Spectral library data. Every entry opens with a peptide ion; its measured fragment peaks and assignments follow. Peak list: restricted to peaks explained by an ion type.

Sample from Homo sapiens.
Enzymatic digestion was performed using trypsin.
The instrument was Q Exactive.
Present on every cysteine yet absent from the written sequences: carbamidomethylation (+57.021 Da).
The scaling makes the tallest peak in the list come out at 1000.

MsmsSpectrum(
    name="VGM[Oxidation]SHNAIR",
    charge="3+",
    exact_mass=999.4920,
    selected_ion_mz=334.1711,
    mz=np.array([110.072, 129.102, 157.097, 158.092, 175.120, 197.103, 205.065, 225.098, 252.108, 288.203, 305.675, 340.185, 349.190, 359.239, 419.220, 442.709, 451.220, 456.259, 473.283, 610.342, 679.361, 697.376]),
    intensity=np.array([904, 717, 102, 108, 679, 91, 71, 271, 62, 106, 543, 251, 476, 223, 665, 62, 326, 70, 1000, 386, 51, 537]),
    assignment=["Imm-H", "a2", "b2", "y1-NH3", "y1", "int. SH-CO", "int. GM[Oxidation]", "int. SH", "int. HN", "y2", "y5++", "y6-H2O++", "y6++", "y3", "y8-CH4SO++", "y8-NH3++", "y8++", "y4-NH3", "y4", "y5", "y6-H2O", "y6"]
)
Match confidence: firm